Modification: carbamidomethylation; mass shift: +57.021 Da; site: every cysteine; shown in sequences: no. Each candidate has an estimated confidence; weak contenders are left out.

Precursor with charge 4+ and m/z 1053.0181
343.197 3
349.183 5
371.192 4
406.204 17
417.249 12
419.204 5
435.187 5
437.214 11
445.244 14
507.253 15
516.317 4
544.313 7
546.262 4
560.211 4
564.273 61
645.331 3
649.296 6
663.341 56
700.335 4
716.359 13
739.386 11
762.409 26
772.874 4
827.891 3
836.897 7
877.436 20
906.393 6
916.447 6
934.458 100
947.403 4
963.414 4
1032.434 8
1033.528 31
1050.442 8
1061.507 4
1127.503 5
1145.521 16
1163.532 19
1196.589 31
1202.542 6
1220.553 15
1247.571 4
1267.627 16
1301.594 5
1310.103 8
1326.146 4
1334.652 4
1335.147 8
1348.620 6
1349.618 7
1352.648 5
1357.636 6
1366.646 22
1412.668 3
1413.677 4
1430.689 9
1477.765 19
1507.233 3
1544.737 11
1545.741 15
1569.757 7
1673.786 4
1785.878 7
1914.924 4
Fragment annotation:
| m/z | ion |
|---|---|
| 349.18 | y_3 |
| 406.20 | y_4 |
| 507.25 | y_5 |
| 564.27 | y_6 |
| 663.34 | y_7 |
| 762.41 | y_8 |
| 877.44 | y_9 |
| 934.46 | y_10 |
| 1033.53 | y_11 |
| 1196.59 | y_12 |
| 1267.63 | y_13 |
| 1477.77 | y_15 |
| 739.39 | y_15^2 |
| 437.21 | b_4 |
| 649.30 | b_6 |
| 906.39 | b_8 |
| 963.41 | b_9 |
| 1050.44 | b_10 |
| 1163.53 | b_11 |
| 1220.55 | b_12 |
| 1430.69 | b_14 |
| 1544.74 | b_15 |
| 772.87 | b_15^2 |
| 836.90 | b_16^2 |
| 1785.88 | b_17 |
| 1914.92 | b_18 |
| 1310.10 | b_24^2 |
| 1366.65 | b_25^2 |
| 1507.23 | b_28^2 |
| 546.26 | y_6-18 |
| 645.33 | y_7-18 |
| 916.45 | y_10-18 |
| 419.20 | b_4-18 |
| 1032.43 | b_10-18 |
| 1145.52 | b_11-18 |
| 1202.54 | b_12-18 |
| 1412.67 | b_14-18 |
| 827.89 | b_16-18^2 |
| 1301.59 | b_24-17^2 |
| 1357.64 | b_25-18^2 |
| 371.19 | internal QIE |
| 435.19 | internal YVGD |
| 445.24 | internal PLAY |
| 544.31 | internal PLAYV |
| 1413.68 | b_14-18 iso1 |
| 1545.74 | b_15 iso1 |
Proposed sequence: EGIHPDQEGSIGPINQIEEM(ox)QKDGIPLAYVGDVVGTGSSR (confidence 99%)
Chemical formula: C179H286N50O65S; Monoisotopic mass: 4208.0332 Da; Mass error: +2.4 ppm; Explained intensity: 87%; Cleavages seen: 25 of 39; Protein match: Aconitate hydratase B (acnB, B6EL27); Location: 207-246; Organism: Aliivibrio salmonicida; Measured neutral mass: 4208.043 Da; Residues whose order the peaks leave open: E1-H4, P5-D6, Q7-E8, P13-I14, E19-G24, P26-L27, S38-R40

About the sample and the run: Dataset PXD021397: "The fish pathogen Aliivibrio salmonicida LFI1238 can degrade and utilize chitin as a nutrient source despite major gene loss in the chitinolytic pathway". Sampled organism(s): Aliivibrio salmonicida LFI1238. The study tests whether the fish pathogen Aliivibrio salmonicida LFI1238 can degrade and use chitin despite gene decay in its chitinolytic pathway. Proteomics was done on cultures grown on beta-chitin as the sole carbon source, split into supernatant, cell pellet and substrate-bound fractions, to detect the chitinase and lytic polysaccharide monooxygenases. Experimental condition: strain: LFI1238; medium: minimal medium with 1% beta-chitin as sole carbon source; time: mid-exponential phase. The peptides result from digestion with trypsin. Instrument: Q Exactive; fragmentation: HCD.